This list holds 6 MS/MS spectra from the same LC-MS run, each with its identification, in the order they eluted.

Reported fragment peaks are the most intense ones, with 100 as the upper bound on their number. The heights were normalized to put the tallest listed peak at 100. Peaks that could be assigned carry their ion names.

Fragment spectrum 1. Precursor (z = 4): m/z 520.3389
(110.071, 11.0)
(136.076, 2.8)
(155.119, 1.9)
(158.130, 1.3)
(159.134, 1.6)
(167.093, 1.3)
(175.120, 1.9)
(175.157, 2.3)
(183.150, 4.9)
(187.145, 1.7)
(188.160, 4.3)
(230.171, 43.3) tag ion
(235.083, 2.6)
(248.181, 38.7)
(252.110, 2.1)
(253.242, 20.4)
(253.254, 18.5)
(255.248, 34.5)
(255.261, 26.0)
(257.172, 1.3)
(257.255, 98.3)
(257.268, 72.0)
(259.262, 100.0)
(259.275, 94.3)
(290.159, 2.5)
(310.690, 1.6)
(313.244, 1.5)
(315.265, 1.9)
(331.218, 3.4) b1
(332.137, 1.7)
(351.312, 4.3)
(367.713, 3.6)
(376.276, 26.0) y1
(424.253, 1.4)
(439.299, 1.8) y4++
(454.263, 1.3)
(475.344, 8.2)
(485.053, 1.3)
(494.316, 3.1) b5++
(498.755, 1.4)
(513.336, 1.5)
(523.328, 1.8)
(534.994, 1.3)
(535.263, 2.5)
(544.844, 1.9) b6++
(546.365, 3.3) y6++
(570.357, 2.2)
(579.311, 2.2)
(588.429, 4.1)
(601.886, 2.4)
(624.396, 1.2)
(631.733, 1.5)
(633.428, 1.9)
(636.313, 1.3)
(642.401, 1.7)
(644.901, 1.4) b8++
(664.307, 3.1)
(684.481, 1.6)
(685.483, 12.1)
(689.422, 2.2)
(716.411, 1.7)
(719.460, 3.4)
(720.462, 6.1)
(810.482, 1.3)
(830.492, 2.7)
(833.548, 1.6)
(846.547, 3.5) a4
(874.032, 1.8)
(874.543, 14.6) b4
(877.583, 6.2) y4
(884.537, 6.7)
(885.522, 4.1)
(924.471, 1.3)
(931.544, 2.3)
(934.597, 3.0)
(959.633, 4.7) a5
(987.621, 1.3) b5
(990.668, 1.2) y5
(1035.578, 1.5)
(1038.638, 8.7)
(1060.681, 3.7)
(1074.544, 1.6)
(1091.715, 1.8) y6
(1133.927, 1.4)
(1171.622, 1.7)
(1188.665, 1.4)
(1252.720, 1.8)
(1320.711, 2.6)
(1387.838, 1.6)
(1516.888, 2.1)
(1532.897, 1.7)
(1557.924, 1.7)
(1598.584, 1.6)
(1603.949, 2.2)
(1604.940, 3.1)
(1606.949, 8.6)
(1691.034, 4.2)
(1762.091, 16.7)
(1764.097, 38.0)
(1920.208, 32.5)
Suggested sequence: [+229.1629]-TK[+229.1629]GEITISGK[+229.1629]K[+229.1629] - good
Molecular formula: C82[13C]16H172N18[15N]4O25 | Calculated monoisotopic mass: 2077.3282 Da | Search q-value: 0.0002

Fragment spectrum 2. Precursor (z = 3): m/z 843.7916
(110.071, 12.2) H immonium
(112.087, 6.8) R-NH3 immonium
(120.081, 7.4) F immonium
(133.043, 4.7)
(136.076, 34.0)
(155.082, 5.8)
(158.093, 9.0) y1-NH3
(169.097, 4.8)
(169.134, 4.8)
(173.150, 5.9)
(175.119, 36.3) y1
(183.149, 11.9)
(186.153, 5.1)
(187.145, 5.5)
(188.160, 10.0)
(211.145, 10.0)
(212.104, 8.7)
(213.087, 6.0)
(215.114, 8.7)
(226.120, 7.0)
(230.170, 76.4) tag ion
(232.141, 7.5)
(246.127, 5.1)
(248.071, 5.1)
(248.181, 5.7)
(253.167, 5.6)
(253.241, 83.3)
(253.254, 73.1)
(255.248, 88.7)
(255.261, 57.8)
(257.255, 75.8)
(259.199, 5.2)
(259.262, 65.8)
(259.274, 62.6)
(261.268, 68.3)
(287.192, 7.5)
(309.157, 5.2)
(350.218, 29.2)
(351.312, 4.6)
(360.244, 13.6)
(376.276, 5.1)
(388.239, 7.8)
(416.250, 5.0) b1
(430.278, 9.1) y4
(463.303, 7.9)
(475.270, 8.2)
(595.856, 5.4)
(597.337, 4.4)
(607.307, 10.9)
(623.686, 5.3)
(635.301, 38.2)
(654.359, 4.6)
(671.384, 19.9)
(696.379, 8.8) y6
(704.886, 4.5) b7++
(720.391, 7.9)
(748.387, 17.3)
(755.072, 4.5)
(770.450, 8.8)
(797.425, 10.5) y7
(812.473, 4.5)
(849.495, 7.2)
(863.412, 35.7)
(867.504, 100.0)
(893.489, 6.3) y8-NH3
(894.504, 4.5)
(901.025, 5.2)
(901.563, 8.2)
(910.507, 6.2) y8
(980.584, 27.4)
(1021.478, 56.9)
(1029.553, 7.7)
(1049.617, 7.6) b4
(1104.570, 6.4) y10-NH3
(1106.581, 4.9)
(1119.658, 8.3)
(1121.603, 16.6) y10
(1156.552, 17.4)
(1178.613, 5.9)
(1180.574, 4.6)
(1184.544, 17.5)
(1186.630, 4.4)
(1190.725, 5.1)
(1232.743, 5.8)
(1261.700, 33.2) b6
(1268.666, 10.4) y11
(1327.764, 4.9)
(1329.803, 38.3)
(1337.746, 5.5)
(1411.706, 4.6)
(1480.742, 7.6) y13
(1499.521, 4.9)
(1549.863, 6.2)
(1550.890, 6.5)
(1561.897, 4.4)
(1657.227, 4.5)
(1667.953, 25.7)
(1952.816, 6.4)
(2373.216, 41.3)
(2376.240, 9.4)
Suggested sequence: [+229.1629]-WK[+229.1629]EFPDFPNITHEGVVR - good
Molecular formula: C113[13C]8H179N27[15N]2O30 | Calculated monoisotopic mass: 2528.3582 Da | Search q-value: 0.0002 | Taxon: Mytilus galloprovincialis

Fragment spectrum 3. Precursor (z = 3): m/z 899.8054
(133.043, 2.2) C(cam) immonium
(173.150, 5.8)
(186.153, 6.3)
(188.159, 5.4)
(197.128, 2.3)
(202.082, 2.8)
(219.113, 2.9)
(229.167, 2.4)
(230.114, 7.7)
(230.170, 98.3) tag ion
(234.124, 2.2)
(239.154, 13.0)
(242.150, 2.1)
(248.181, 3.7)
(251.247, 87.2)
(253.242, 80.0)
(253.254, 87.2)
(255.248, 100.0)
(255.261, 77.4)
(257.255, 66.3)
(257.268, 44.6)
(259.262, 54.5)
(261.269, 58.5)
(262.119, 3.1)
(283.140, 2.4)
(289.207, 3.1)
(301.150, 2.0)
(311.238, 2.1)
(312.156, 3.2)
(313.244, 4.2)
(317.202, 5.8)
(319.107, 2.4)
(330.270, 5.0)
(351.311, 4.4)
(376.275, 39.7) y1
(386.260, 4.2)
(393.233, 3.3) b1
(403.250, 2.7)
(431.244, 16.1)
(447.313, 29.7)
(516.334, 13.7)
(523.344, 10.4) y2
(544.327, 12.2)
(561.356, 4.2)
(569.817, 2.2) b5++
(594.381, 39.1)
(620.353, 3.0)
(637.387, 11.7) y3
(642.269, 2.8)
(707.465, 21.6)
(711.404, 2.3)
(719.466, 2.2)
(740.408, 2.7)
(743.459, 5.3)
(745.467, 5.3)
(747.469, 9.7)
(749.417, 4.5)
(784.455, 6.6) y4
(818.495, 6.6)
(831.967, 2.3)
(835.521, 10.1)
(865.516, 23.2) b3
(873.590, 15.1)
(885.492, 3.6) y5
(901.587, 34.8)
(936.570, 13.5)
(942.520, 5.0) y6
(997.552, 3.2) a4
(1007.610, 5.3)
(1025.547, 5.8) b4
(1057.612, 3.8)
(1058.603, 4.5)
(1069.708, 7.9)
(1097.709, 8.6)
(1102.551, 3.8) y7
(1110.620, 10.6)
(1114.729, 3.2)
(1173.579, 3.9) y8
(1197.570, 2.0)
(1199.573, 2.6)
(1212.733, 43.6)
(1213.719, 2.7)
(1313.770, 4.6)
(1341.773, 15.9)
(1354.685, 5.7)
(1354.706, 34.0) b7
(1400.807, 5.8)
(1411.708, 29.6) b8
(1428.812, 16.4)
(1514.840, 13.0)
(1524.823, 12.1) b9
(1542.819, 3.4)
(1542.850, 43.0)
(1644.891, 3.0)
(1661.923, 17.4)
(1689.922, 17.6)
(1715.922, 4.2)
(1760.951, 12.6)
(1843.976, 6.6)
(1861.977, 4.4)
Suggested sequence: [+229.1629]-YK[+229.1629]DC[+57.0215]LTDGLAC[+57.0215]GTFNFK[+229.1629] - good
Molecular formula: C112[13C]12H192N25[15N]3O34S2 | Calculated monoisotopic mass: 2696.3911 Da | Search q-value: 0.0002 | Taxon: Mytilus galloprovincialis
Likely also present: [+229.1629]-SNIK[+229.1629]PVDESNFATQLFAK[+229.1629], 3+, precursor 899.51. Ions: 431.244 is b2; 447.313 is y2; 544.327 is b3; 594.381 is y3; 707.465 is y4; 835.521 is y5; 901.587 is b4; 936.570 is y6; 1007.610 is y7; 1097.709 is b6; 1212.733 is b7; 1341.773 is b8; 1428.812 is b9; 1542.850 is b10; 1689.922 is b11; 1760.951 is b12

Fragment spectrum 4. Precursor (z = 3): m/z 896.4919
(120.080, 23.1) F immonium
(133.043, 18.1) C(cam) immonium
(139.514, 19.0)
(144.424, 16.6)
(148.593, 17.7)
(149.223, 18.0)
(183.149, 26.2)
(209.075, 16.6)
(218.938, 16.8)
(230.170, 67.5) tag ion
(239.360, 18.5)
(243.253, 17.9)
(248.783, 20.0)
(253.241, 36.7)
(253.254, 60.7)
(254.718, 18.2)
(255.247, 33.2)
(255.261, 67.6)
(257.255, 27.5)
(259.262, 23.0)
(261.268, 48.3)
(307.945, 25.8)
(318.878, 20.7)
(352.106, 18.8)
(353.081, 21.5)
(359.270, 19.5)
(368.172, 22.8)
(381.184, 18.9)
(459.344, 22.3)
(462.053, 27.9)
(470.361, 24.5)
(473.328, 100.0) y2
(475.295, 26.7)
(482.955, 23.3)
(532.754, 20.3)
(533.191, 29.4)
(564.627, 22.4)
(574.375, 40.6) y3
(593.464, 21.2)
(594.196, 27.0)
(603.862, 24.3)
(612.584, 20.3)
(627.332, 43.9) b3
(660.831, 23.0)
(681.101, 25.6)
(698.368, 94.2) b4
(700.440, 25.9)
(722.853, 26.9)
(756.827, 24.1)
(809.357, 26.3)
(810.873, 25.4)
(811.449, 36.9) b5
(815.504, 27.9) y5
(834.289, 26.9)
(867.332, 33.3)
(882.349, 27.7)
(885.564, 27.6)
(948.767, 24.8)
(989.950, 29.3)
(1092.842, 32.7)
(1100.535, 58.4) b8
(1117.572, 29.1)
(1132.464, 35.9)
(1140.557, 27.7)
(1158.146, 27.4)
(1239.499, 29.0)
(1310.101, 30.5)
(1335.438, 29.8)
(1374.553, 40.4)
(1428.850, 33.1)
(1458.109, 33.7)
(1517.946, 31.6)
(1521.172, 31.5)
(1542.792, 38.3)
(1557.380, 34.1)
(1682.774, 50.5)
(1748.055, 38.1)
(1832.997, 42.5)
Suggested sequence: [+229.1629]-YAYAISDSVC[+57.0215]PLFGVQITPK[+229.1629] - good
Molecular formula: C119[13C]8H197N25[15N]2O34S | Calculated monoisotopic mass: 2686.4446 Da | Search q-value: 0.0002

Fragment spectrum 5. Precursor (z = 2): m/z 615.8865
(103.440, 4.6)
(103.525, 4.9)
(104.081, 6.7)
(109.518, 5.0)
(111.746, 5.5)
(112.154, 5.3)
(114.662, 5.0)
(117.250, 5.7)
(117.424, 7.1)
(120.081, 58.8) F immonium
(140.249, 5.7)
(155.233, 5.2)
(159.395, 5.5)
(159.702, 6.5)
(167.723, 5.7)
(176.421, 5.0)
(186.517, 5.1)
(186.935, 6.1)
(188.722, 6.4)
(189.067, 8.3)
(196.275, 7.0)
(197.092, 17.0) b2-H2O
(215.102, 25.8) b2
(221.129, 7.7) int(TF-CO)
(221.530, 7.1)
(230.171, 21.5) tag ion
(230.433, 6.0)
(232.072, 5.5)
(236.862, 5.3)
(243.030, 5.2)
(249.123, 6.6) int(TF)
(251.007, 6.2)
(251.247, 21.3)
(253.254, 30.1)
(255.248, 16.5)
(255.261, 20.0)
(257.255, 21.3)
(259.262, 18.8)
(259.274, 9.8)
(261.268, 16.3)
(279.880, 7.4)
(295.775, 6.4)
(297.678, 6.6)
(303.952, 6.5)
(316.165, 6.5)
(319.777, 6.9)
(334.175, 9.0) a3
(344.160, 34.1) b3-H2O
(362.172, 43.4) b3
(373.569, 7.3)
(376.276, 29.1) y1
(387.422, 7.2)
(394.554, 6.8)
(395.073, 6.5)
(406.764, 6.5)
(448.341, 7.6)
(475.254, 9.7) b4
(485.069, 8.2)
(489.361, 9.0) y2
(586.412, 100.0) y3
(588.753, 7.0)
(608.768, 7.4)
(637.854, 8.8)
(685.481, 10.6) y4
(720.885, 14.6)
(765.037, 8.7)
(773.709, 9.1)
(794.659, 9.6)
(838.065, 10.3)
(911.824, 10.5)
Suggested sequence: [+42.0106]-ATFLAVPLK[+229.1629] - firm
Molecular formula: C57[13C]4H100N11[15N]O14 | Calculated monoisotopic mass: 1229.7587 Da | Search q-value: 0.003

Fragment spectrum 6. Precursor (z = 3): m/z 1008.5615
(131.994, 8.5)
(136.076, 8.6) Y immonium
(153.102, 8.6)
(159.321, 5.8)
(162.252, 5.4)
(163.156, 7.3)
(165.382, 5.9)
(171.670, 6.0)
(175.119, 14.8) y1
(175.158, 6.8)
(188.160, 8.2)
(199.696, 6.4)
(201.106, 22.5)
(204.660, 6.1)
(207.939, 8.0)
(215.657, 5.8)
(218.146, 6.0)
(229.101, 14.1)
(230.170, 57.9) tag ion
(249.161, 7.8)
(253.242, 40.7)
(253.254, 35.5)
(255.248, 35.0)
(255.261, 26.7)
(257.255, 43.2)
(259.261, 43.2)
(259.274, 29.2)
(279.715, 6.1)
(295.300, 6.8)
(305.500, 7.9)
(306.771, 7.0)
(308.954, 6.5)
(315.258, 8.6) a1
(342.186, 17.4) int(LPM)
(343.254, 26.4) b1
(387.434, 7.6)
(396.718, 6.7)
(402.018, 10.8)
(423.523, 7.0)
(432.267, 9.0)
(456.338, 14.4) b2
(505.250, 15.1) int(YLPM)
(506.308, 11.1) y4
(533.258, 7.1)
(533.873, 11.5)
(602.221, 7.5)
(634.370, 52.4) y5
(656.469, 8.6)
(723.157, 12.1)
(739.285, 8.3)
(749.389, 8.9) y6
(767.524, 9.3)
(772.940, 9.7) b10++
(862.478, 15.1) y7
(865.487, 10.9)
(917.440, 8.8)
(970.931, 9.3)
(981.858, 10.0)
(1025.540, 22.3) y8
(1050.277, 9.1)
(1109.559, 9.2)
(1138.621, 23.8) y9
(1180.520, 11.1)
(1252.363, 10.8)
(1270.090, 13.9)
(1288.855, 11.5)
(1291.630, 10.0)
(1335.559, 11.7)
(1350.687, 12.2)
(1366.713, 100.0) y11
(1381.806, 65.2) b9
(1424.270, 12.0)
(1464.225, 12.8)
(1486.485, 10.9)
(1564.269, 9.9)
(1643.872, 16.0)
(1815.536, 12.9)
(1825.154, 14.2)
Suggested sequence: [+229.1629]-LIK[+229.1629]PSPDGDYLPMLYIDQLAFR - firm
Molecular formula: C136[13C]8H225N29[15N]2O37S | Calculated monoisotopic mass: 3022.6607 Da | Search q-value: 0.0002 | Taxon: Mytilus galloprovincialis

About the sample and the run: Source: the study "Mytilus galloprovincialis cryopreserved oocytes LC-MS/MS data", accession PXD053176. Sample origin: Mytilus galloprovincialis. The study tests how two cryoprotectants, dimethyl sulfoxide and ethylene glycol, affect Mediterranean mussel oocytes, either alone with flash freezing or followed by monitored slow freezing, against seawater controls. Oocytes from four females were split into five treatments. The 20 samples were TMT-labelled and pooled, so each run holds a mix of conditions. Conditions of this sample: material: oocytes; multiplexed conditions: seawater control, DMSO 1.5 M, ethylene glycol 1.5 M, each cryoprotectant with flash freezing or monitored slow freezing; fraction: 7. Cleavage enzyme: trypsin. The instrument was LTQ Orbitrap Elite.